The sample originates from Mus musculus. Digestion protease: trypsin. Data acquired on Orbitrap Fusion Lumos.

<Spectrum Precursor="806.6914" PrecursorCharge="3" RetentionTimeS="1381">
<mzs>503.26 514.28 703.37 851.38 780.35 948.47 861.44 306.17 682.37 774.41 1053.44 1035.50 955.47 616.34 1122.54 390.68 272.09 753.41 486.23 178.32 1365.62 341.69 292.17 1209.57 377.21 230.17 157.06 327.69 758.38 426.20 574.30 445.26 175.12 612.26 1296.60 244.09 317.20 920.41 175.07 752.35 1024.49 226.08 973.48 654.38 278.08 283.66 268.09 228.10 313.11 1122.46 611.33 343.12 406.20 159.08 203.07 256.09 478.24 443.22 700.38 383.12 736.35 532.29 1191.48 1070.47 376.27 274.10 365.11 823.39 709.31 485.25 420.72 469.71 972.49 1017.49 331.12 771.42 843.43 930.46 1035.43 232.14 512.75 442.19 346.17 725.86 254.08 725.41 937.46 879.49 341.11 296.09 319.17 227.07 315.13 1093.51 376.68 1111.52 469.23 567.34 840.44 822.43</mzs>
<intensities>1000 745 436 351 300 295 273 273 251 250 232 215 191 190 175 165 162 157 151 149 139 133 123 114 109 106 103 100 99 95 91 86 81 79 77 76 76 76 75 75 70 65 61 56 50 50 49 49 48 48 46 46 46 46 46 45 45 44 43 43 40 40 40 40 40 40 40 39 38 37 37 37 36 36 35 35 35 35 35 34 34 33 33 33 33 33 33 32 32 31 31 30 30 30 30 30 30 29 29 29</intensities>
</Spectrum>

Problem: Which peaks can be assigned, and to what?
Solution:
- 175.12: y1
- 232.14: y2
- 319.17: y3
- 406.20: y4
- 503.26: y5
- 616.34: y6
- 703.37: y7
- 774.41: y8
- 861.44: y9
- 948.47: y10
- 1035.50: y11
- 1122.54: y12
- 1209.57: y13
- 1296.60: y14
- 317.20: b1
- 445.26: b2
- 532.29: b3
- 700.38: b5
- 771.42: b6
- 973.48: b8
- 485.25: y5-H2O
- 486.23: y5-NH3
- 843.43: y9-H2O
- 930.46: y10-H2O
- 1017.49: y11-H2O
- 514.28: b3-H2O
- 611.33: b4-H2O
- 682.37: b5-H2O
- 753.41: b6-H2O
- 840.44: b7-H2O
- 955.47: b8-H2O
- 157.06: internal SS-H2O
- 159.08: internal AS
- 175.07: internal SS
- 203.07: internal SD
- 256.09: internal ASD-H2O
- 274.10: internal ASD
- 442.19: internal PAASD
- 230.17: tag ion

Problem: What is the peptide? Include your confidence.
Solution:
1. (+229.16)-SQSPAASDC(+45.99)SSSSSSASLPSSGR: 0.99